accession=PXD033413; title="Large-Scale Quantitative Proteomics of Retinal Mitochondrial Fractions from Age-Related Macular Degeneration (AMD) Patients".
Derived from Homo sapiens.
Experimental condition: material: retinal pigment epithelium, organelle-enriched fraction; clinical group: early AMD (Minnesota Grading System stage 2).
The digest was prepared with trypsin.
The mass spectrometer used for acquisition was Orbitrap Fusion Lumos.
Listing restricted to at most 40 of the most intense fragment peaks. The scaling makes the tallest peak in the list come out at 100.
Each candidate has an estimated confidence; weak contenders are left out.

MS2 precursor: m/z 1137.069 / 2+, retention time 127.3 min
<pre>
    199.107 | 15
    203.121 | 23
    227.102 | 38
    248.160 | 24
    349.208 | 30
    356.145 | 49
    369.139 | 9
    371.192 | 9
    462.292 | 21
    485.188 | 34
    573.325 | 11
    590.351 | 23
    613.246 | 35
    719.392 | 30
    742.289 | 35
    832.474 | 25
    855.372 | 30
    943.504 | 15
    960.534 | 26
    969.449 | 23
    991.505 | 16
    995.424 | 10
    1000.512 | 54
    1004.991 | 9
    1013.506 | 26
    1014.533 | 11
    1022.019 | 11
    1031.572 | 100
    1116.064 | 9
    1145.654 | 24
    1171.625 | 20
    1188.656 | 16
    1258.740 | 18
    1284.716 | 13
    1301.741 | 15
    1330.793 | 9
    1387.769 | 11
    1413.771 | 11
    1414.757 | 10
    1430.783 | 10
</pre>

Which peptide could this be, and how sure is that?
MVPEEEQELR[Deamidated]AQLEQLTTK
Estimated confidence: good, 90%
Competing matches: none in contention

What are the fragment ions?
  1031.57 y9
  356.15 PEE internal
  227.10 PE internal
  742.29 PEEEQE internal
  613.25 PEEEQ internal
  485.19 PEEE internal
  719.39 y6
  349.21 y3
  960.53 y8
  832.47 y7
  248.16 y2
  203.12 a2
  590.35 y5
  462.29 y4
  1171.63 y10-NH3
  1188.66 y10
  1301.74 y11
  199.11 PE-CO internal
  943.50 y8-NH3
  1284.72 y11-NH3
  1022.02 y17++
  573.33 y5-NH3
  1430.78 y12
  371.19 QEL internal

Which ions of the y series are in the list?
y2, y3, y4, y5, y6, y7, y8, y9, y10, y11, y12 and y17.

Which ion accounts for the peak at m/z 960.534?
It is y8 at m/z 960.534: the last 8 residues (QLEQLTTK), charge 1+.